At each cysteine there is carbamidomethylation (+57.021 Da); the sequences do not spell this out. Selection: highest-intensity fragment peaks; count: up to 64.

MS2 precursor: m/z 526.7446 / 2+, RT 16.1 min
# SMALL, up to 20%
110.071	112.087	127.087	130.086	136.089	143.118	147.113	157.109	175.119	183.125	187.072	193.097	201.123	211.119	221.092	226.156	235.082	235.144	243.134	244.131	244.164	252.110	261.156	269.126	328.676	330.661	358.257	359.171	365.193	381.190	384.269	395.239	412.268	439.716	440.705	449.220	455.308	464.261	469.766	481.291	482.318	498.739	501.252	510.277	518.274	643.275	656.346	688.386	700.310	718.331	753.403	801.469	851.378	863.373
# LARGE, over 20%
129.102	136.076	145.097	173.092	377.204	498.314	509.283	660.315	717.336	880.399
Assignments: 147.113 (y1) | 261.156 (y2) | 449.220 (y4) | 660.315 (y6) | 330.661 (y6²⁺) | 717.336 (y7) | 359.171 (y7²⁺) | 880.399 (y8) | 440.705 (y8²⁺) | 173.092 (b2) | 129.102 (y1-H2O) | 130.086 (y1-NH3) | 244.131 (y2-NH3) | 700.310 (y7-NH3) | 863.373 (y8-NH3) | 145.097 (a2) | 193.097 (internal YG-CO) | 221.092 (internal YG) | 269.126 (internal GPN) | 136.076 (Y immonium)
Best candidate: TAYGPNGMNK, near certain, 99%
Formula: C44H69N13O15S
Calculated monoisotopic mass: 1051.4757 Da
Intensity explained: 49%
Cleavages seen: 6 of 9
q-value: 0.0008
Neutral mass: 1051.475 Da

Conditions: The study's record names Homo sapiens and Mus musculus. The sample: strain: C57BL/6; material: cerebellum; genotype: Sacs knockout; extract: whole tissue lysate (8 M urea); method: Orbitrap Exploris 480. Proteins were proteolysed with trypsin. Ion dissociation was performed by HCD.